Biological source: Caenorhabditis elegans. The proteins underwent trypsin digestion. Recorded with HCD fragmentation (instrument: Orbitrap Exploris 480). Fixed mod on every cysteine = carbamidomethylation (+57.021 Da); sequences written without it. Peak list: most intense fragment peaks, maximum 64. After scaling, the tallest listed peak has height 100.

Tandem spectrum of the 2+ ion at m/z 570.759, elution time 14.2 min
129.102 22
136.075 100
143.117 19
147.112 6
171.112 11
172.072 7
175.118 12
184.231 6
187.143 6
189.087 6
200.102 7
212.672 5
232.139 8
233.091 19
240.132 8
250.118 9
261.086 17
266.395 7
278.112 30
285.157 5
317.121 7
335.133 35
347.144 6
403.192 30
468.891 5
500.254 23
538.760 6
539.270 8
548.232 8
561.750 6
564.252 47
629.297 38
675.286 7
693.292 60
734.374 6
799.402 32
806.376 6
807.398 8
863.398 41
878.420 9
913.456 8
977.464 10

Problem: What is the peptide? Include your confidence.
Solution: YNGLEGQM[Oxidation]GR, very high

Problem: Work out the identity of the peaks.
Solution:
mz,ion
136.075,imm(Y)
693.292,y6
564.252,y5
863.398,y8
629.297,y6-CH4SO
335.133,b3
799.402,y8-CH4SO
278.112,b2
500.254,y5-CH4SO
143.117,internal GL-CO
261.086,b2-NH3
175.118,y1
171.112,internal GL
250.118,a2
232.139,y2
172.072,internal NG
317.121,b3-H2O
675.286,y6-H2O
561.750,p-H2O++
806.376,y7

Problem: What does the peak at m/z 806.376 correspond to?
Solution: m/z 806.376 is labelled y7, which refers to the last 7 residues (LEGQMGR), charge 1+.